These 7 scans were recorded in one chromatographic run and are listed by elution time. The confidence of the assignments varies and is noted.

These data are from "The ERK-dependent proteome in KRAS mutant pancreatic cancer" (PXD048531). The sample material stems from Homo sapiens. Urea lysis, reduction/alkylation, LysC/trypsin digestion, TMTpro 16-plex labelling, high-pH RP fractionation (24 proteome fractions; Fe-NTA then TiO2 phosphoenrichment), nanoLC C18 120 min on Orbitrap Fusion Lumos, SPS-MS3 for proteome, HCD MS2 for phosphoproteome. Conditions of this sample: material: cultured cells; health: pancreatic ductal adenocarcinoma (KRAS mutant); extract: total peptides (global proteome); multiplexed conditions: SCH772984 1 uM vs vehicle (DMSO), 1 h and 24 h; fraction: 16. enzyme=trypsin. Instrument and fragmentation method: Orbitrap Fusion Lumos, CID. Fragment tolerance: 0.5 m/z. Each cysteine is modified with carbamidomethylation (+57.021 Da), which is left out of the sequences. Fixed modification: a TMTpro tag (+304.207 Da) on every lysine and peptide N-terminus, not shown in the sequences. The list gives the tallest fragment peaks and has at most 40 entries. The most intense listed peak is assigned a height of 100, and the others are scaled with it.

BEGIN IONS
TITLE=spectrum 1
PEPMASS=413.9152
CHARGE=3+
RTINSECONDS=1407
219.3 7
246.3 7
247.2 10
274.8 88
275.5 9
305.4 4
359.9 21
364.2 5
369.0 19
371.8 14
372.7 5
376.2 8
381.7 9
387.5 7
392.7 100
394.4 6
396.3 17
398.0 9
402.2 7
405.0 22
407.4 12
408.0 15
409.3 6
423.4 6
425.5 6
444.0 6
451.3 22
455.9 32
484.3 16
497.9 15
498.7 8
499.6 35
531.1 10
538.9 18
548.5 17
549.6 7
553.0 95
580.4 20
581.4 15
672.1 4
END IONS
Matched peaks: nothing assigned
Interpretation: no peptide assigned

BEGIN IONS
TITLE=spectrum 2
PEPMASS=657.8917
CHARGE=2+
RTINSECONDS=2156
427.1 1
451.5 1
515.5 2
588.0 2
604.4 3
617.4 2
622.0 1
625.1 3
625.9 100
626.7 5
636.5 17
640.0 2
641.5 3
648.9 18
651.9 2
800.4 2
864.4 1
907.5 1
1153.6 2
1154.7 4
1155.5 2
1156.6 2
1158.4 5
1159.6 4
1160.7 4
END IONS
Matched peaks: nothing assigned
Interpretation: unknown

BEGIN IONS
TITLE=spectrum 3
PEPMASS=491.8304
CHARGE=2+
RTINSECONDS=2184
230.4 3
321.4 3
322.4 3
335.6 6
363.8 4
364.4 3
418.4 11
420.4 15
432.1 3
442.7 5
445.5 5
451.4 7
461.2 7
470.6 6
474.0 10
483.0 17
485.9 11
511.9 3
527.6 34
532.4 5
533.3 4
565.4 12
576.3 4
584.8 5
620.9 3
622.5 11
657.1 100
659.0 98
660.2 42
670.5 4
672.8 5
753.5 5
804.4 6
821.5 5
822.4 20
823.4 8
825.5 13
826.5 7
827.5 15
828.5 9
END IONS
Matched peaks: nothing assigned
Interpretation: unassigned

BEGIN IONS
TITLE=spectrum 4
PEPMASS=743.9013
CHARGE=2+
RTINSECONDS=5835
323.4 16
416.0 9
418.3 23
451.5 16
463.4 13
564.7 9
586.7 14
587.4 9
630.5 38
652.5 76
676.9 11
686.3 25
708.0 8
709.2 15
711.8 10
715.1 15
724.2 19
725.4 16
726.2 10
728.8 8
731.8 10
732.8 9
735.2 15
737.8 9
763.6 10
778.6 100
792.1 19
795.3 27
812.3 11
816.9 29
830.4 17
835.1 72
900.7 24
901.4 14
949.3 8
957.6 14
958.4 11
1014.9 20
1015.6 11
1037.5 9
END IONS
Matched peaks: nothing assigned
Interpretation: unknown

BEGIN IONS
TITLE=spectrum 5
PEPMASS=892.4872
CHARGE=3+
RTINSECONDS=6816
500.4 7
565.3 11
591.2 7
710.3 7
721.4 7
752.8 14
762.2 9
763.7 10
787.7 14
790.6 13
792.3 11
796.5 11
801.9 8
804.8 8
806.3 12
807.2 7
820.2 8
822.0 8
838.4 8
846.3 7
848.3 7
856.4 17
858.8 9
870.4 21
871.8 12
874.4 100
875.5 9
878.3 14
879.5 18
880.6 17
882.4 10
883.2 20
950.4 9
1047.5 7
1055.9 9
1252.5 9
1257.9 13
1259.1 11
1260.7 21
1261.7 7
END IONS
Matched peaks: nothing assigned
Interpretation: not identified

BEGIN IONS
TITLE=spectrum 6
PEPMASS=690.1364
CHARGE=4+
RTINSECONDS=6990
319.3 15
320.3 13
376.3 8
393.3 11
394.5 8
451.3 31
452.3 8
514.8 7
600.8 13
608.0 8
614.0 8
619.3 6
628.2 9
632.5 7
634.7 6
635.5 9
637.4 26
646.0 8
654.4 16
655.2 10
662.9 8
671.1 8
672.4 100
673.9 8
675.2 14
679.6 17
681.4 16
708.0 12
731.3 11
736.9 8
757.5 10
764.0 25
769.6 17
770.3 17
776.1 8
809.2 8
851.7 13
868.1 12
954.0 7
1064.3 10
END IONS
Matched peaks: nothing assigned
Interpretation: no peptide assigned

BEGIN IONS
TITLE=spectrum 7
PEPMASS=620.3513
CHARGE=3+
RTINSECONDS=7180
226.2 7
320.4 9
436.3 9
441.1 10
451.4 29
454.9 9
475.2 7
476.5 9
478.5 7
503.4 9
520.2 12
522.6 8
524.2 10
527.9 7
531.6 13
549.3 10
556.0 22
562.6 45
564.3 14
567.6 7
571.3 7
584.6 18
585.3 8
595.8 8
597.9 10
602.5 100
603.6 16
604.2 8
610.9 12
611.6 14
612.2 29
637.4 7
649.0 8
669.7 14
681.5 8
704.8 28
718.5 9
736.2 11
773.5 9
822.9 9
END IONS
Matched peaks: nothing assigned
Interpretation: not identified